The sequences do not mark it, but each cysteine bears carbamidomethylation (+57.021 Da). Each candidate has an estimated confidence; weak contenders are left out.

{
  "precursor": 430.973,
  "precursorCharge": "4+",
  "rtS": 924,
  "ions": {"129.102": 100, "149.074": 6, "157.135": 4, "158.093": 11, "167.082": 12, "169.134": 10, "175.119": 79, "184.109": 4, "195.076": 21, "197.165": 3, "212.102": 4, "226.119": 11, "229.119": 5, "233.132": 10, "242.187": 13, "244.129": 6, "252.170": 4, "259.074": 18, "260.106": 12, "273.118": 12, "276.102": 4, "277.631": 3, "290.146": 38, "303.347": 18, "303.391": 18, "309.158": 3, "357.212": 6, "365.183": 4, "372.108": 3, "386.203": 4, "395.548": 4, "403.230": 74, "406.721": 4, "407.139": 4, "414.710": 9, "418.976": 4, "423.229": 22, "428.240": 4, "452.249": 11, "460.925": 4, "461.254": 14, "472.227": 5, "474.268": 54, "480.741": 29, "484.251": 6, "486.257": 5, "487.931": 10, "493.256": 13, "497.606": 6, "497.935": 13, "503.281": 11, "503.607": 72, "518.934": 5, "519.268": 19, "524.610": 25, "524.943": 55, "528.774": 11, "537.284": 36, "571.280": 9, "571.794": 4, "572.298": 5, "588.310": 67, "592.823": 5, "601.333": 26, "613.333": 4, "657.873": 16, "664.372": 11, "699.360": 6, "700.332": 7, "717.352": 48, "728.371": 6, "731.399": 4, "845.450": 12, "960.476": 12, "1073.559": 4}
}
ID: M(+15.99)QMLKLDKENAIDR [toss-up, 40%] or MQM(+15.99)LKLDKENAIDR [long shot, 30%] or MQM(+15.99)LKLDKENALDR [long shot, 30%]
Observed mass: 1719.863 Da
What each peak is under the best match:
| m/z | ion |
|---|---|
| 158.093 | y1-NH3 |
| 175.119 | y1 |
| 212.102 | b2-CH4SO |
| 229.119 | internal LD |
| 242.187 | internal LK |
| 244.129 | internal DK |
| 259.074 | b2-NH3 |
| 260.106 | internal QM |
| 273.118 | y2-NH3 |
| 276.102 | b2 |
| 290.146 | y2 |
| 357.212 | internal KLD |
| 386.203 | y3-NH3 |
| 403.230 | y3 |
| 407.139 | b3 |
| 414.710 | y7-NH3++ |
| 423.229 | y7++ |
| 472.227 | y8-NH3++ |
| 474.268 | y4 |
| 480.741 | y8++ |
| 486.257 | internal LDKE |
| 528.774 | y9-NH3++ |
| 537.284 | y9++ |
| 571.280 | y5-NH3 |
| 588.310 | y5 |
| 592.823 | y10-NH3++ |
| 601.333 | y10++ |
| 657.873 | y11++ |
| 700.332 | y6-NH3 |
| 717.352 | y6 |
| 845.450 | y7 |
| 960.476 | y8 |
| 1073.559 | y9 |

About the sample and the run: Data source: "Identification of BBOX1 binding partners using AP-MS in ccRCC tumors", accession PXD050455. The sample material stems from Homo sapiens. Recorded for this sample: material: cell-derived xenograft tumor; extract: HA-agarose immunoprecipitate, tryptic digest. Protease used: trypsin. Note that the data were acquired on Q Exactive HF with HCD fragmentation.